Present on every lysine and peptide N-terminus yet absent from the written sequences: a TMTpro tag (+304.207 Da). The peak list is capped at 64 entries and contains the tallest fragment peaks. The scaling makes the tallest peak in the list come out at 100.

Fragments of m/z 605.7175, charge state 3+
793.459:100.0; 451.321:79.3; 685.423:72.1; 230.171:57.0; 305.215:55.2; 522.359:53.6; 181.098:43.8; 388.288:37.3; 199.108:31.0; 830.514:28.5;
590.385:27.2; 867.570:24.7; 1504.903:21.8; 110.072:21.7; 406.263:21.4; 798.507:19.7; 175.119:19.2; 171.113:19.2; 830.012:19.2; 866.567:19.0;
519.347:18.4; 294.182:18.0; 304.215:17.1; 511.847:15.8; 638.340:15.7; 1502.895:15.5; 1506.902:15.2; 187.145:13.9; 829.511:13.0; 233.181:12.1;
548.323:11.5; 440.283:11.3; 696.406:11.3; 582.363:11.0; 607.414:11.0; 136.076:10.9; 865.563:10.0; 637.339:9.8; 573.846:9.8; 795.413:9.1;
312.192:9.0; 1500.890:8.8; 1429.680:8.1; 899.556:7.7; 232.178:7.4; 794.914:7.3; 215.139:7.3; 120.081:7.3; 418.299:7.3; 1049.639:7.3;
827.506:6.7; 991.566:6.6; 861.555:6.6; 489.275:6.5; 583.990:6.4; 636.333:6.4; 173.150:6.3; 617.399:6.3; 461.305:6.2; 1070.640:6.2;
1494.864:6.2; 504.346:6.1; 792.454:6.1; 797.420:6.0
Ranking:
  TLAKPNMK	99%
PTMs: only the fixed ones; Precursor mass error: +2.0 ppm; Protein match: Trifunctional enzyme subunit beta, mitochondrial (Hadhb, Q99JY0); Order taken from the database: none
Peak identities:
793.459:100.0 "y4"; 451.321:79.3 "y1"; 685.423:72.1 "?"; 230.171:57.0 "?"; 305.215:55.2 "cleaved tag"; 522.359:53.6 "?"; 181.098:43.8 "?"; 388.288:37.3 "?"; 199.108:31.0 "?"; 830.514:28.5 "?";
590.385:27.2 "b3"; 867.570:24.7 "?"; 1504.903:21.8 "?"; 110.072:21.7 "?"; 406.263:21.4 "b1"; 798.507:19.7 "?"; 175.119:19.2 "?"; 171.113:19.2 "?"; 830.012:19.2 "?"; 866.567:19.0 "?";
519.347:18.4 "b2"; 294.182:18.0 "?"; 304.215:17.1 "?"; 511.847:15.8 "b4^2"; 638.340:15.7 "?"; 1502.895:15.5 "?"; 1506.902:15.2 "?"; 187.145:13.9 "?"; 829.511:13.0 "?"; 233.181:12.1 "?";
548.323:11.5 "?"; 440.283:11.3 "?"; 696.406:11.3 "y3"; 582.363:11.0 "y2"; 607.414:11.0 "?"; 136.076:10.9 "?"; 865.563:10.0 "?"; 637.339:9.8 "?"; 573.846:9.8 "?"; 795.413:9.1 "?";
312.192:9.0 "?"; 1500.890:8.8 "?"; 1429.680:8.1 "?"; 899.556:7.7 "?"; 232.178:7.4 "?"; 794.914:7.3 "?"; 215.139:7.3 "?"; 120.081:7.3 "?"; 418.299:7.3 "?"; 1049.639:7.3 "?";
827.506:6.7 "?"; 991.566:6.6 "?"; 861.555:6.6 "?"; 489.275:6.5 "?"; 583.990:6.4 "?"; 636.333:6.4 "?"; 173.150:6.3 "?"; 617.399:6.3 "b6^2"; 461.305:6.2 "?"; 1070.640:6.2 "?";
1494.864:6.2 "?"; 504.346:6.1 "?"; 792.454:6.1 "?"; 797.420:6.0 "?"

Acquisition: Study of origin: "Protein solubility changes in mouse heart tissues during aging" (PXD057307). The biological source of the sample is Mus musculus. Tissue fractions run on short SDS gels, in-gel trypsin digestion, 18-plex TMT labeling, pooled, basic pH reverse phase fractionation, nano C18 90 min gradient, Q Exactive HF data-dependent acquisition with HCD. Conditions of this sample: material: heart tissue; fraction: 40. The peptides result from digestion with trypsin. MS instrument: Q Exactive HF | fragmentation: HCD.